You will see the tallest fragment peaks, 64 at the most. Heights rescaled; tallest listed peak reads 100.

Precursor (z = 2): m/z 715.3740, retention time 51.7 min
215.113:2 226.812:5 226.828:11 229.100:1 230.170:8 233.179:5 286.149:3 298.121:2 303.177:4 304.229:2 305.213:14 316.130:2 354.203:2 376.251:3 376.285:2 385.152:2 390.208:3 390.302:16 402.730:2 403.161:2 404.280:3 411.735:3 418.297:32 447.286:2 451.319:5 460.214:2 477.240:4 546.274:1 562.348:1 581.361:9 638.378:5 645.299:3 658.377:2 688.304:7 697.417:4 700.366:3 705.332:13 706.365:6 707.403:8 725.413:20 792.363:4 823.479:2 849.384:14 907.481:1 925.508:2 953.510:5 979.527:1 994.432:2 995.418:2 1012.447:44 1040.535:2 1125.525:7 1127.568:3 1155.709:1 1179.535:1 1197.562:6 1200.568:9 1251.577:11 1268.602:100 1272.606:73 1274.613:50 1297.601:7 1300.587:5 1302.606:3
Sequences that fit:
1. [TMTpro]-IYGSPMSSAGR	0.99
Modified residues: a TMTpro tag on the N-terminus
Formula: C55[13C]7H101N15[15N]2O19S
Intensity explained: 40%
Bonds covered: 7 of 10
Measured neutral mass: 1428.733 Da
Order not shown by the fragments: P5-M6, A9-R11
Marked peaks: 303.177 (y3 +AGR) | 390.208 (y4 +S) | 477.240 (y5 +S) | 705.332 (y7 +PM) | 792.363 (y8 +S) | 849.384 (y9 +G) | 1012.447 (y10 +Y) | 418.297 (b1 +[TMTpro]-I) | 581.361 (b2 +Y) | 638.378 (b3 +G) | 725.413 (b4 +S) | 953.510 (b6 +PM) | 1040.535 (b7 +S) | 1127.568 (b8 +S) | 215.113 (y2-NH3) | 286.149 (y3-NH3) | 460.214 (y5-NH3) | 688.304 (y7-NH3) | 994.432 (y10-H2O) | 995.418 (y10-NH3) | 707.403 (b4-H2O) | 390.302 (a1) | 697.417 (a4) | 925.508 (a6) | 706.365 (parent-H2O^2) | 298.121 (SPM-H2O internal) | 316.130 (SPM internal) | 403.161 (SPMS internal) | 305.213 (whole tag)

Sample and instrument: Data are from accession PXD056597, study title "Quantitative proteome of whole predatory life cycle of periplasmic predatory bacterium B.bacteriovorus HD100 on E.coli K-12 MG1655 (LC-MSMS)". The specimen is from Bdellovibrio bacteriovorus HD100. Recorded for this sample: strain: HD100 and K-12 MG1655; material: cell pellet; genotype: wild type; medium: Ca/HEPES buffer. Proteins were cut into peptides with trypsin. The instrument used was Orbitrap Fusion Lumos.